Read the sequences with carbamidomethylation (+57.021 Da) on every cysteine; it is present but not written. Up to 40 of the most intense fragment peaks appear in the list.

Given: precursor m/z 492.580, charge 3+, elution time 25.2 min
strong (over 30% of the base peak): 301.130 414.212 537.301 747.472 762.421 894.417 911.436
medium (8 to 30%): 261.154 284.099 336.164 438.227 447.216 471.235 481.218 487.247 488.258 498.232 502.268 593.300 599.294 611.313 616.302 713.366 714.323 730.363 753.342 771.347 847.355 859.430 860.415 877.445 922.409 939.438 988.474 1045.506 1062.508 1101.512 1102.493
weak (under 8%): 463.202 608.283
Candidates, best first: {"YHLGQDGS(-18.01)VYLNK": "probable, 85%", "other": "outside chance, 15%"}
Calculated mass: 1474.7205 Da; Share of listed intensity explained: 65%; Precursor neutral mass: 1474.718 Da; Residues whose order the peaks leave open: S8-V9, N12-K13
Fragment assignments: [(537.30, "y4"), (911.44, "a9"), (301.13, "b2"), (762.42, "y7"), (414.21, "b3"), (1045.51, "y10-NH3"), (939.44, "b9"), (877.45, "y8"), (471.24, "b4"), (988.47, "y9-NH3"), (261.15, "y2"), (714.32, "b6"), (1102.49, "b10"), (922.41, "b9-NH3"), (1062.51, "y10"), (771.35, "b7"), (599.29, "b5"), (438.23, "y12+++"), (859.43, "y8-H2O"), (860.42, "y8-NH3"), (753.34, "b7-H2O"), (608.28, "b11++")]

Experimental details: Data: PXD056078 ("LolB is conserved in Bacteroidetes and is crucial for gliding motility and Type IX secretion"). Organism(s): Flavobacterium johnsoniae. Digest: trypsin. Tandem mass spectra were obtained on timsTOF Pro.